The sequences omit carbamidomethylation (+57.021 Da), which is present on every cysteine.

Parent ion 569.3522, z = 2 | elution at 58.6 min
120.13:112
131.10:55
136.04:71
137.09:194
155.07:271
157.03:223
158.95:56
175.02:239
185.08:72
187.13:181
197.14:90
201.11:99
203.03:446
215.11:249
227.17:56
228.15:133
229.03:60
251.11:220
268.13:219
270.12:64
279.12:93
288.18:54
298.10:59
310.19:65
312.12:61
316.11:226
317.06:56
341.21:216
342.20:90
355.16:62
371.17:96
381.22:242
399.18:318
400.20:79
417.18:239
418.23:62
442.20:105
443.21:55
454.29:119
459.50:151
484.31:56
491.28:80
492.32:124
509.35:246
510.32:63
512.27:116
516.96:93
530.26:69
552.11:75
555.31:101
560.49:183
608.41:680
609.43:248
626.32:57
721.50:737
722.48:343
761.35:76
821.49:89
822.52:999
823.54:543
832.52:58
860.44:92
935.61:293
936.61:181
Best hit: SDLTLVQILK(+8.01) - high, 99%
Elemental formula: C45[13C]6H92N10[15N]2O16
Calculated monoisotopic mass: 1136.6896 Da
Mass error: +0.2 ppm
Matched intensity: 70%
Cleavages seen: 8 of 9
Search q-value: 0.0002
From protein: Exportin-1 (CRM1, P30822)
Residues: 118-127
Residues whose order the peaks leave open: S1-D2
Peak identities:
* 155.07 = y1
* 268.13 = y2
* 381.22 = y3
* 509.35 = y4
* 608.41 = y5
* 721.50 = y6
* 822.52 = y7
* 935.61 = y8
* 203.03 = b2
* 316.11 = b3
* 417.18 = b4
* 530.26 = b5
* 137.09 = y1-H2O
* 251.11 = y2-NH3
* 491.28 = y4-H2O
* 492.32 = y4-NH3
* 185.08 = b2-H2O
* 298.10 = b3-H2O
* 399.18 = b4-H2O
* 512.27 = b5-H2O
* 175.02 = a2
* 288.18 = a3
* 560.49 = precursor-H2O^2
* 400.20 = b4-H2O M+1
* 418.23 = b4 M+1
* 510.32 = y4 M+1
* 609.43 = y5 M+1
* 722.48 = y6 M+1
* 823.54 = y7 M+1
* 936.61 = y8 M+1

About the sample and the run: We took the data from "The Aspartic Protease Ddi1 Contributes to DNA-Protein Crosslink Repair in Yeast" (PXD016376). Sample origin: Saccharomyces cerevisiae. The digesting enzyme was trypsin. Tandem mass spectra were obtained on Orbitrap Fusion by means of HCD fragmentation. Fragment tolerance: 0.5 m/z.